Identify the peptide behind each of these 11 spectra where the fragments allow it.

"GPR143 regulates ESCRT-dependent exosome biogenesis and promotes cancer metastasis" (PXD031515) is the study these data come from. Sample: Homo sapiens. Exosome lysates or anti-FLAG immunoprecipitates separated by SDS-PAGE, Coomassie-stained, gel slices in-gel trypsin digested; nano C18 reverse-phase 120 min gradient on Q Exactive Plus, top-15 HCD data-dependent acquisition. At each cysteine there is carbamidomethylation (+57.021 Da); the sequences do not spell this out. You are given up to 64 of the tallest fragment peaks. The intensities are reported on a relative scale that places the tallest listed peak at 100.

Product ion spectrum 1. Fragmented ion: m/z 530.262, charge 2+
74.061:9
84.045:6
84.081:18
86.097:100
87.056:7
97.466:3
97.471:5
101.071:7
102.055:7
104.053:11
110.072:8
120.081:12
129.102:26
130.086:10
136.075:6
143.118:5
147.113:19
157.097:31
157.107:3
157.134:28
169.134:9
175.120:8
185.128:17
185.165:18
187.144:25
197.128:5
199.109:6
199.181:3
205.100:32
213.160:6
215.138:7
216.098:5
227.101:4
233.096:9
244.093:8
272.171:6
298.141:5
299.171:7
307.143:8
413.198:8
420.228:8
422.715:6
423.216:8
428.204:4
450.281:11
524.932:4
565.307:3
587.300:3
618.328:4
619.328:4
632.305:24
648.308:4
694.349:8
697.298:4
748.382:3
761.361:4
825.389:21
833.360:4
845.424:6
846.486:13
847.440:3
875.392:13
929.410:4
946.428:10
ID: LANEPDLCK (0.99)
Ions assigned: 84.045 -> E-18 immonium, 84.081 -> K-17 immonium, 86.097 -> L/I immonium, 87.056 -> N immonium, 102.055 -> E immonium, 129.102 -> y1-18, 130.086 -> y1-17, 147.113 -> y1, 157.134 -> a2, 185.128 -> b2, 299.171 -> b3, 307.143 -> y2, 420.228 -> y3, 632.305 -> y5, 875.392 -> y7, 929.410 -> y8-17, 946.428 -> y8

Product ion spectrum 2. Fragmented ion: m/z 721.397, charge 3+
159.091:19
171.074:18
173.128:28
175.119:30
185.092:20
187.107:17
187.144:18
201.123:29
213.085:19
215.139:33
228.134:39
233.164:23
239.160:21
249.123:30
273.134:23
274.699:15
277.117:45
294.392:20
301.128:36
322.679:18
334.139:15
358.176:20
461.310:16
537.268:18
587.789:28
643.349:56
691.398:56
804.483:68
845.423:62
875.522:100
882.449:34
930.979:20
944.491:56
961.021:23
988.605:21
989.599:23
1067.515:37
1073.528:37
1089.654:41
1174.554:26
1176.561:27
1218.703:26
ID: no confident match

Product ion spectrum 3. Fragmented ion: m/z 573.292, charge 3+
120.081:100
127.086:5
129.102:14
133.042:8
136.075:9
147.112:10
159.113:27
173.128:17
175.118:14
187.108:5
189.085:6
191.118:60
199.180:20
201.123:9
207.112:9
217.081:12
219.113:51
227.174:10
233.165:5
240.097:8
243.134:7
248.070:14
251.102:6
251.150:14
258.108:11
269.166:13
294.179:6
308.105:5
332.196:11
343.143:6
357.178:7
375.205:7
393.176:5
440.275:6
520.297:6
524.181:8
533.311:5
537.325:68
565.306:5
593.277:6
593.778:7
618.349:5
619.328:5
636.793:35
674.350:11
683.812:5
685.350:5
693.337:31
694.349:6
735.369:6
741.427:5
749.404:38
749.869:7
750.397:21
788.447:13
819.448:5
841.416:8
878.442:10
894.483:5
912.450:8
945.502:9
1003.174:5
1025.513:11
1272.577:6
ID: AFILSCFEPDPHKR as its M+1 isotope (0.99)
Ions assigned: 120.081 -> F immonium, 133.042 -> C(cam) immonium, 173.128 -> int. LS-28, 175.118 -> y1, 191.118 -> a2, 199.180 -> int. IL-28, 201.123 -> int. LS, 219.113 -> b2, 227.174 -> int. IL, 248.070 -> int. SC, 269.166 -> y4^2, 308.105 -> int. CF, 332.196 -> b3, 375.205 -> y6^2, 440.275 -> y3, 520.297 -> y4-17, 524.181 -> int. SCFE, 537.325 -> y4, 593.277 -> y9^2, 593.778 -> y9^2 iso1, 636.793 -> y10^2, 693.337 -> y11^2, 749.404 -> y6, 749.869 -> y12^2, 750.397 -> y6 iso1, 878.442 -> y7, 1025.513 -> y8, 1272.577 -> y10

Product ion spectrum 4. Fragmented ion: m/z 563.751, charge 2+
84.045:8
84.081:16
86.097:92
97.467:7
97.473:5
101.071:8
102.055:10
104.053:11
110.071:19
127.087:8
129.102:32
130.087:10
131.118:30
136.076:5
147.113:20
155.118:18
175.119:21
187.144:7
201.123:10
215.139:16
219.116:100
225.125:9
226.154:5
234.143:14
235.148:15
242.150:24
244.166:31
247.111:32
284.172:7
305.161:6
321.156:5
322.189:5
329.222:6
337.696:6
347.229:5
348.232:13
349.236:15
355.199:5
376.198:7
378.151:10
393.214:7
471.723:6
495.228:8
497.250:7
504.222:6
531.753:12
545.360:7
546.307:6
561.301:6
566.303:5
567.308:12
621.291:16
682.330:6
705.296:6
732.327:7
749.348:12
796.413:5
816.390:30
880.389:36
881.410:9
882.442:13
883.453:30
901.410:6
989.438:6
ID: M[Oxidation]VMQTM[Oxidation]EPK (0.99)
Ions assigned: 84.045 -> E-18 immonium, 84.081 -> K-17 immonium, 101.071 -> Q immonium, 102.055 -> E immonium, 104.053 -> M immonium, 129.102 -> y1-18, 130.087 -> y1-17, 147.113 -> y1, 219.116 -> a2, 226.154 -> y2-18, 244.166 -> y2, 247.111 -> b2, 355.199 -> y3-18, 378.151 -> b3, 531.753 -> precursor-64^2, 621.291 -> y5, 732.327 -> y6-17, 749.348 -> y6, 816.390 -> y7-64, 880.389 -> y7

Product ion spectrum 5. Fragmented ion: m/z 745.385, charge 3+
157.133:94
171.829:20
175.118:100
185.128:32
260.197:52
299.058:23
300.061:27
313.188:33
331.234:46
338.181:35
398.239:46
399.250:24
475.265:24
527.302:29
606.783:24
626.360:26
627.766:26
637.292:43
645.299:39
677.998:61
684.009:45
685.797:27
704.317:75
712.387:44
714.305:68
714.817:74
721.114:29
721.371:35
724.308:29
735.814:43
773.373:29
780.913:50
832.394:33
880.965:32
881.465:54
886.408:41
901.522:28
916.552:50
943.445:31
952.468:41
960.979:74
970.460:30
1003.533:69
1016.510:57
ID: ALQCSLHGDTPHASNLSLALK as its M+1 isotope (0.99)
Ions assigned: 157.133 -> a2, 185.128 -> b2, 260.197 -> y2, 313.188 -> b3, 331.234 -> y3, 338.181 -> int. SLH, 527.302 -> y10^2, 626.360 -> y12^2, 712.387 -> y14^2, 721.371 -> y20^3, 780.913 -> y15^2, 880.965 -> y17^2, 881.465 -> y17^2 iso1, 886.408 -> b17-18^2, 916.552 -> y9, 943.445 -> b18-17^2, 952.468 -> y18-17^2, 960.979 -> y18^2, 1016.510 -> y19-17^2

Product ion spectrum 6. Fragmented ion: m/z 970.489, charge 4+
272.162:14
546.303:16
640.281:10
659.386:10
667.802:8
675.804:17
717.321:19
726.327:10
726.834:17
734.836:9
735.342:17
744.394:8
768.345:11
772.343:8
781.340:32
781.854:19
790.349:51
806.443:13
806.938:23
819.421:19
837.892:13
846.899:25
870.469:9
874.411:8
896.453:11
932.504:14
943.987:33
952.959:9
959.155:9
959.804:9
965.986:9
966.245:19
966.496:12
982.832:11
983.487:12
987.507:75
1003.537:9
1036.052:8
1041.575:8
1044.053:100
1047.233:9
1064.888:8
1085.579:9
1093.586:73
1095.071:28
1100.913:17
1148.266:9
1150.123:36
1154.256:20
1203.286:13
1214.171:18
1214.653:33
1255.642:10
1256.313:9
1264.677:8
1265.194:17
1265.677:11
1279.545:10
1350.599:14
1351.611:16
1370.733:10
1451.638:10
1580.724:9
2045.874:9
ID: LGTFCCPTRDAATQLVLSFQPRAFHALCLGSGGLR as its M+1 isotope (0.98)
Ions assigned: 272.162 -> b3, 546.303 -> y6, 640.281 -> b11^2, 659.386 -> y7, 675.804 -> b12^2, 717.321 -> b13-18^2, 726.327 -> b13^2, 726.834 -> b13^2 iso1, 781.340 -> b14-18^2, 781.854 -> b14-17^2, 790.349 -> b14^2, 806.443 -> y15^2, 806.938 -> y15^2 iso1, 819.421 -> y8, 837.892 -> b15-18^2, 846.899 -> b15^2, 870.469 -> y16^2, 896.453 -> b16^2, 932.504 -> y9, 943.987 -> y17^2, 952.959 -> b17^2, 959.155 -> b25^3, 965.986 -> precursor-17^4, 966.245 -> precursor-17^4 iso1, 966.496 -> precursor-17^4 iso2, 982.832 -> b26^3, 987.507 -> y18^2, 1003.537 -> y10, 1044.053 -> y19^2, 1047.233 -> y29^3, 1093.586 -> y20^2, 1150.123 -> y21^2, 1214.171 -> y22^2, 1214.653 -> y22^2 iso1, 1255.642 -> y34^3, 1264.677 -> y23^2, 1265.194 -> y23^2 iso1, 1265.677 -> y23^2 iso2, 1279.545 -> b11, 1350.599 -> b12, 1351.611 -> b12 iso1, 1451.638 -> b13

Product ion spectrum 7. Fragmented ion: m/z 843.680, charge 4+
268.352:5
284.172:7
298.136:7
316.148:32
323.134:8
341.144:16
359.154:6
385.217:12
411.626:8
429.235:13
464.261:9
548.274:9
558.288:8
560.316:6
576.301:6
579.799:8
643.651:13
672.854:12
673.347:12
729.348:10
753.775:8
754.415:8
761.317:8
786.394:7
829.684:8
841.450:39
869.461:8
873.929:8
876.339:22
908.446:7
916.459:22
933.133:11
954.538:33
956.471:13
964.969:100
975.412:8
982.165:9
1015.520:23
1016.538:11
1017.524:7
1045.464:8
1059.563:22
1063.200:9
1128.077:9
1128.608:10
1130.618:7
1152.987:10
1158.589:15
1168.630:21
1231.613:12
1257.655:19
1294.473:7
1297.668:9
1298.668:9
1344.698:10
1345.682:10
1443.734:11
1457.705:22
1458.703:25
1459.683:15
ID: SVELFYQLHNLVPSSSICEDVISQQLTHK (0.99)
Ions assigned: 284.172 -> y2, 298.136 -> b3-18, 316.148 -> b3, 359.154 -> int. PSSS, 385.217 -> y3, 429.235 -> b4, 464.261 -> int. HNLV, 558.288 -> b5-18, 576.301 -> b5, 643.651 -> y17^3, 672.854 -> b11^2, 673.347 -> b11^2 iso1, 729.348 -> y12^2, 754.415 -> y6, 841.450 -> y7, 916.459 -> y16^2, 954.538 -> y8, 956.471 -> y17-17^2, 964.969 -> y17^2, 1128.077 -> y20^2, 1168.630 -> y10, 1231.613 -> b10, 1297.668 -> y11, 1298.668 -> y11 iso1, 1344.698 -> b11, 1345.682 -> b11 iso1, 1443.734 -> b12, 1457.705 -> y12, 1458.703 -> y12 iso1, 1459.683 -> y12 iso2

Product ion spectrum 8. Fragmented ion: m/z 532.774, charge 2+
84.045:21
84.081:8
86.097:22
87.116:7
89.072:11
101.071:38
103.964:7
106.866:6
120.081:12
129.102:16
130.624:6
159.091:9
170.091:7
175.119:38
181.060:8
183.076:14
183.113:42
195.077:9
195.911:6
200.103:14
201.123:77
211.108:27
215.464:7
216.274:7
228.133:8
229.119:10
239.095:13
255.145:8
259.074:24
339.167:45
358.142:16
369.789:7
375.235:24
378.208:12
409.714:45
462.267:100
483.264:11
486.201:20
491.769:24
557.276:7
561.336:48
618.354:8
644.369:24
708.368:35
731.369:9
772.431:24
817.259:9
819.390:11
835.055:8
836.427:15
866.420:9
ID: EVQM[Oxidation]VSSLR (0.99)
Ions assigned: 84.045 -> E-18 immonium, 86.097 -> L/I immonium, 101.071 -> Q immonium, 175.119 -> y1, 201.123 -> a2, 211.108 -> b2-18, 228.133 -> int. VQ, 229.119 -> b2, 339.167 -> b3-18, 375.235 -> y3, 409.714 -> y7-18^2, 462.267 -> y4, 486.201 -> b4-18, 561.336 -> y5, 644.369 -> y6-64, 708.368 -> y6, 772.431 -> y7-64, 836.427 -> y7

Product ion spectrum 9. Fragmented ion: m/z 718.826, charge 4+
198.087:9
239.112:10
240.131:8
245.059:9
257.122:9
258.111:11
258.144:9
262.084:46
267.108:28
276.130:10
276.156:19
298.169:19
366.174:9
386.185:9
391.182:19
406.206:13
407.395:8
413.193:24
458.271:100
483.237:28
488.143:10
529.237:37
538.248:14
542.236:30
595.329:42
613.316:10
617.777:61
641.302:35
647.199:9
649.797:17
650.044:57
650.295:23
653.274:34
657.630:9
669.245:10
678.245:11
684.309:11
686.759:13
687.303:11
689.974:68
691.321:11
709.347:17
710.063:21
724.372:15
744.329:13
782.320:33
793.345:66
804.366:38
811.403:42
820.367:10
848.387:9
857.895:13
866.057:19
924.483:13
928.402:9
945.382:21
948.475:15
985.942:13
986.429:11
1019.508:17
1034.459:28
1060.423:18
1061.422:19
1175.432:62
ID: FQHEVYPPCKPDCDSSLSEHPVSR as its M+1 isotope (0.99)
Ions assigned: 239.112 -> int. HE-28, 267.108 -> int. HE, 276.130 -> b2, 298.169 -> y5^2, 366.174 -> int. HEV, 386.185 -> int. PCK, 406.206 -> y7^2, 413.193 -> b3, 458.271 -> y4, 483.237 -> int. PPCK, 488.143 -> int. PDCD, 529.237 -> y14^3, 542.236 -> b4, 595.329 -> y5, 613.316 -> a5, 641.302 -> b5, 649.797 -> y22^4, 650.044 -> y22^4 iso1, 650.295 -> y22^4 iso2, 657.630 -> y17^3, 687.303 -> y12^2, 689.974 -> y18^3, 724.372 -> y6, 744.329 -> y19^3, 793.345 -> y14^2, 804.366 -> b6, 811.403 -> y7, 820.367 -> y21^3, 848.387 -> y15-18^2, 866.057 -> y22^3, 924.483 -> y8, 928.402 -> y16-18^2, 985.942 -> y17^2, 986.429 -> y17^2 iso1, 1034.459 -> y18^2

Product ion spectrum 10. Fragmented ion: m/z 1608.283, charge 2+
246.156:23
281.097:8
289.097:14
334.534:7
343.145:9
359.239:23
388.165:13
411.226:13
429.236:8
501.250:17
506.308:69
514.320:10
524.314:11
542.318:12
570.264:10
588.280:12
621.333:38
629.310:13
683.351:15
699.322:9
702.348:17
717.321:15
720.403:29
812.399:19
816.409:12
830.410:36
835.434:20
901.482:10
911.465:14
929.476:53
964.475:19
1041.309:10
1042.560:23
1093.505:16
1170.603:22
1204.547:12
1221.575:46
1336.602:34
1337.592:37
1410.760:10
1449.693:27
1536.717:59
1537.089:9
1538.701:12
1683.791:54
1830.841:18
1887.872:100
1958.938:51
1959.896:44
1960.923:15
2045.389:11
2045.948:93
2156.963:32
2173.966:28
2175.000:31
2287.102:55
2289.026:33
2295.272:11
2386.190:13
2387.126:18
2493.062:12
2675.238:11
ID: LVESLCQVLQSAGFFSIDQEEDVDFLAR (0.99)
Ions assigned: 246.156 -> y2, 289.097 -> int. CQ, 359.239 -> y3, 388.165 -> int. CQV, 411.226 -> b4-18, 429.236 -> b4, 501.250 -> int. LCQV, 506.308 -> y4, 514.320 -> a5, 524.314 -> b5-18, 542.318 -> b5, 621.333 -> y5, 702.348 -> b6, 720.403 -> y6, 812.399 -> b7-18, 830.410 -> b7, 835.434 -> y7, 901.482 -> a8, 911.465 -> b8-18, 929.476 -> b8, 964.475 -> y8, 1042.560 -> b9, 1093.505 -> y9, 1170.603 -> b10, 1204.547 -> y10-17, 1221.575 -> y10, 1336.602 -> y11, 1337.592 -> y11 iso1, 1449.693 -> y12, 1536.717 -> y13, 1683.791 -> y14, 1830.841 -> y15, 1887.872 -> y16, 1958.938 -> y17, 2045.948 -> y18, 2156.963 -> y19-17, 2287.102 -> y20, 2386.190 -> y21

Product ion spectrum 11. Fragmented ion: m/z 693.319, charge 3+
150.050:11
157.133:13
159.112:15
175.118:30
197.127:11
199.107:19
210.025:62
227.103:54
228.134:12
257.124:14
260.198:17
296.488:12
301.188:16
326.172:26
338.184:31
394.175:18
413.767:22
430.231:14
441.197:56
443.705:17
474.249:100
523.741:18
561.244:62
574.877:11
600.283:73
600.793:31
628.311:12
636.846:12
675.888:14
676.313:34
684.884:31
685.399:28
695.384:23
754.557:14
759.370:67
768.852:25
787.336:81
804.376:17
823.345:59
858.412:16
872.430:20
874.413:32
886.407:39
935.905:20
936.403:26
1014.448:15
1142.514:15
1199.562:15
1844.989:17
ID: RAM[Oxidation]ADPEVQQIM[Oxidation]SDPAMR (0.99)
Ions assigned: 175.118 -> y1, 199.107 -> int. PE-28, 227.103 -> int. PE, 228.134 -> int. VQ, 257.124 -> int. QQ, 326.172 -> int. PEV, 394.175 -> b7^2, 441.197 -> int. DPEV, 443.705 -> b8^2, 474.249 -> y4, 523.741 -> y9-18^2, 561.244 -> b5, 628.311 -> b11^2, 676.313 -> y6, 759.370 -> y13^2, 787.336 -> b7, 823.345 -> y7, 858.412 -> a8, 872.430 -> y8-64, 886.407 -> b8, 936.403 -> y8, 1014.448 -> b9, 1142.514 -> b10